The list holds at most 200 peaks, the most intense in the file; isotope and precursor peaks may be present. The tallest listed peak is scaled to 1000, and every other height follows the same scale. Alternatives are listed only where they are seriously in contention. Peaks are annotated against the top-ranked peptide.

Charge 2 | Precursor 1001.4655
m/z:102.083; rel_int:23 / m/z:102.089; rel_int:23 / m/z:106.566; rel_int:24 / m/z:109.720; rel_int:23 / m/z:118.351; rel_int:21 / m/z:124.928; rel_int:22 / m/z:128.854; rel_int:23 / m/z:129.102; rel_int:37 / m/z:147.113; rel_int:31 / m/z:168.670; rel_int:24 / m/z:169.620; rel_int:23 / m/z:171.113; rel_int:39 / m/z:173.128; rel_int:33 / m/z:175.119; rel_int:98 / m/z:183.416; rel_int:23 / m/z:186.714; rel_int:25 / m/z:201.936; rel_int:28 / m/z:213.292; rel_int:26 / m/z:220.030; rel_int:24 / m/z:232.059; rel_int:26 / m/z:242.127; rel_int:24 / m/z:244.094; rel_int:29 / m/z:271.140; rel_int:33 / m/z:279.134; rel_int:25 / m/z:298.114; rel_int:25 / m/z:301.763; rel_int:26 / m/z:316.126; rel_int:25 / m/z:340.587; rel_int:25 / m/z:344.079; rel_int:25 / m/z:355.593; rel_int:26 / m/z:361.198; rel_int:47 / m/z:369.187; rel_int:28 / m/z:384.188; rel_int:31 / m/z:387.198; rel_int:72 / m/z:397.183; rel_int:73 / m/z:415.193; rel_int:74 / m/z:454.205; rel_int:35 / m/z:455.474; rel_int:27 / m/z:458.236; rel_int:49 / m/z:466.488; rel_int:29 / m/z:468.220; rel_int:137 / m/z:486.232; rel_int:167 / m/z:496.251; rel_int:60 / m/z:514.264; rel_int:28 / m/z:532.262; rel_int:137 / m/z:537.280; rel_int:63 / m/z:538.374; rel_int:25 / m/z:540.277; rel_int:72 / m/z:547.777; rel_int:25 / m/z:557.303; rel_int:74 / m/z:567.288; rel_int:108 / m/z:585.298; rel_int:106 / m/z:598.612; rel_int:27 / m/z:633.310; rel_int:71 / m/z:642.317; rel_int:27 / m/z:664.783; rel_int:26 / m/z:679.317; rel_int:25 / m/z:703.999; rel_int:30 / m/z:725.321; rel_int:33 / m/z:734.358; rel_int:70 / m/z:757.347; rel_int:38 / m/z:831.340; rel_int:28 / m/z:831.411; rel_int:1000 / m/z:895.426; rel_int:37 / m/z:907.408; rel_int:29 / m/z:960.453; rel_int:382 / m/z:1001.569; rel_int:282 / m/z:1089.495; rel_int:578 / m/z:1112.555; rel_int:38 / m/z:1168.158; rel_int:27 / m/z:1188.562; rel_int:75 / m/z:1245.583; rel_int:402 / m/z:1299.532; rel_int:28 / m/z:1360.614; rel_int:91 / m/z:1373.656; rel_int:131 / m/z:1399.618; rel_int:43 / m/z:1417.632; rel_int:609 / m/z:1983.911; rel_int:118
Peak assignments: 175.119 y1 +R, 361.198 y2 +W, 532.262 y4 +GN, 633.310 y5 +T, 734.358 y6 +T, 831.411 y7 +P, 960.453 y8 +E, 1089.495 y9 +Q[+0.9840], 1188.562 y10 +V, 1245.583 y11 +G, 1360.614 y12 +D, 1417.632 y13 +G, 171.113 b2 +VA, 486.232 b7, 585.298 b8 +V, 642.317 b9 +G, 757.347 b10 +D, 1399.618 y13-H2O, 907.408 y19-H2O++, 468.220 b7-H2O, 567.288 b8-H2O, 895.426 b12-H2O, 458.236 a7, 557.303 a8, 271.140 internal GGGV
Suggested sequence: VASGGGGVGDGVQ[+0.9840]EPTTGNWR
Probability: 0.99
PTMs: deamidation on Q13
Molecular formula: C83H128N26O32
Precursor mass error: -1.2 ppm
Intensity explained: 68%
Residues the ladder does not order: V1-A2, S3-G7, G18-N19

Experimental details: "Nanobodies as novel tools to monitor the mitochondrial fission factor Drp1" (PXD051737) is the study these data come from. The origin of the sample is Homo sapiens. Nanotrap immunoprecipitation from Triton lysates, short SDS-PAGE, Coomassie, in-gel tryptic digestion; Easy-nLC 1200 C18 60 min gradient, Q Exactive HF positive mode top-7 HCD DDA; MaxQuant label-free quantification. The sample: strain: U2OS; material: cell lysate pull-down (bound fraction); extract: nanotrap immunoprecipitation. Proteins were cut into peptides with trypsin. Which instrument? Q Exactive HF. Where isotope peaks gave a fragment's charge, it was converted to its singly charged m/z.